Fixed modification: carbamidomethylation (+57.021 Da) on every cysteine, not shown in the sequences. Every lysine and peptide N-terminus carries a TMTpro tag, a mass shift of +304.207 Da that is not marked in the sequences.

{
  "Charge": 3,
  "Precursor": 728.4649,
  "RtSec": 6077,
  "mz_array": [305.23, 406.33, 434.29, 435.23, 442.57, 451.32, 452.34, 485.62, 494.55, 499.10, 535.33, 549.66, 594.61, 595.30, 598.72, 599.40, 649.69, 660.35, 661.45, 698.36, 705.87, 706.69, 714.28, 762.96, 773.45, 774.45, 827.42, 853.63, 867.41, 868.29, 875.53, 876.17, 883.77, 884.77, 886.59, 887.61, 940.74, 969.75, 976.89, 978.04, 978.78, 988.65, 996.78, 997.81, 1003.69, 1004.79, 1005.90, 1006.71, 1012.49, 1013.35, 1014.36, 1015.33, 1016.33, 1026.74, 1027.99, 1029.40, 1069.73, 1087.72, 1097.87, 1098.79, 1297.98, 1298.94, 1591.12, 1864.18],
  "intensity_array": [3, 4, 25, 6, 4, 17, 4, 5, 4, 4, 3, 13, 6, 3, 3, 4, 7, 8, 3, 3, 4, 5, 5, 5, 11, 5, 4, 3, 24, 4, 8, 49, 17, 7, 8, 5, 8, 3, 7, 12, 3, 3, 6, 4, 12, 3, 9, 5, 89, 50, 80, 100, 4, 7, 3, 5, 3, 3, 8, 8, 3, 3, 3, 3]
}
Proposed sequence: EPEIITVTLKK - almost certain
Mods: only the fixed ones
Precursor mass error: -1.4 ppm
Matched intensity: 29%
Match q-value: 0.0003
From protein: Afadin (AFDN, P55196)
Position in protein: 1004-1014
Neutral mass: 2182.373 Da
Residues whose order the peaks leave open: P2-E3
Marked peaks:
ion	m/z
a1	406.33
b1	434.29
b1 13C	435.23
y2 2+	442.57
y1	451.32
y1 13C	452.34
b6 2+	494.55
y3 2+	499.10
y4 2+	549.66
b8 2+	594.61
y6 2+	649.69
b3	660.35
b3 13C	661.45
b4	773.45
b4 13C	774.45
b10 2+	867.41
y10 2+	875.53
y2	883.77
y2 13C	884.77
b5	886.59
b5 13C	887.61
y3-H2O	978.78
y3	996.78
y3 13C	997.81
y4	1097.87
y6	1297.98

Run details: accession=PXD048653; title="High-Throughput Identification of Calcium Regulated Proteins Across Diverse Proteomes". Species of origin: Homo sapiens. HEK293T lysate mixed with EGTA, CaCl2, MgCl2 or both, heated 42-62 °C, soluble fraction collected; reduced, alkylated, SP3 cleanup, LysC/trypsin digestion, TMTpro labelling, fractionation; Orbitrap Eclipse LC-MS/MS. The sample: strain: HEK293T; material: cell lysate, soluble fraction after heating; treatment: thermal gradient 42-62 °C (PISA); fraction: 2. Protein cleavage by trypsin. Precursors were fragmented using CID; instrument: Orbitrap Eclipse. Fragment masses are of low resolution, good to about 0.5 m/z.